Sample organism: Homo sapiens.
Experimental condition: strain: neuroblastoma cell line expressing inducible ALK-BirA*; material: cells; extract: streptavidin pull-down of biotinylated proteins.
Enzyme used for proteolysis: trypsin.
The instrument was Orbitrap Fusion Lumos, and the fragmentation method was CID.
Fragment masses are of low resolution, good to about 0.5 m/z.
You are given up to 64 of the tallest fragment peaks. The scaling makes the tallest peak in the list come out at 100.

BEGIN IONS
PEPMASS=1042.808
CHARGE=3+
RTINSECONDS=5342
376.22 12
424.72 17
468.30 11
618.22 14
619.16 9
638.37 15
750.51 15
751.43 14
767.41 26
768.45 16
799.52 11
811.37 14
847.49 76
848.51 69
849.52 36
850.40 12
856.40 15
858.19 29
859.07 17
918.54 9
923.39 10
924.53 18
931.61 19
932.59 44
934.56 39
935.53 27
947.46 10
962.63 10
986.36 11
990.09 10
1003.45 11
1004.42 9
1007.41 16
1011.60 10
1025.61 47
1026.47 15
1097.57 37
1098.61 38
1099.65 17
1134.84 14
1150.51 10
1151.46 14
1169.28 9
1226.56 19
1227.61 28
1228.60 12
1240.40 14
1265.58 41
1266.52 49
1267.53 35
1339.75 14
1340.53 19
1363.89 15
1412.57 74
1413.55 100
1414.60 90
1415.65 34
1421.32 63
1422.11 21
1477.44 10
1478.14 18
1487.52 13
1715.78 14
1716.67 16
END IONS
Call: [TMTpro]-YGLEC[Methylthio]SFDFPC[Methylthio]ELEYSPPLHDLR - firm
PTMs: a TMTpro tag on the N-terminus, methylthio (MMTS) blocking on C5 and methylthio (MMTS) blocking on C11
Elemental formula: C134[13C]7H205N29[15N]2O41S4
Theoretical neutral mass: 3125.3968 Da
Cleavages seen: 13 of 22
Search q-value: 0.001
Observed mass: 3125.402 Da
Stretches of unproven order: G2-L3, C5-S6, P10-E12, P18-R23
Assigned peaks:
| m/z | ion |
|---|---|
| 750.51 | y6 |
| 847.49 | y7 |
| 934.56 | y8 |
| 1097.57 | y9 |
| 1226.56 | y10 |
| 1339.75 | y11 |
| 858.19 | y14^2 |
| 931.61 | y15^2 |
| 468.30 | b1 |
| 638.37 | b3 |
| 767.41 | b4 |
| 1003.45 | b6 |
| 1150.51 | b7 |
| 1265.58 | b8 |
| 1412.57 | b9 |
| 768.45 | b4+i |
| 935.53 | y8+i |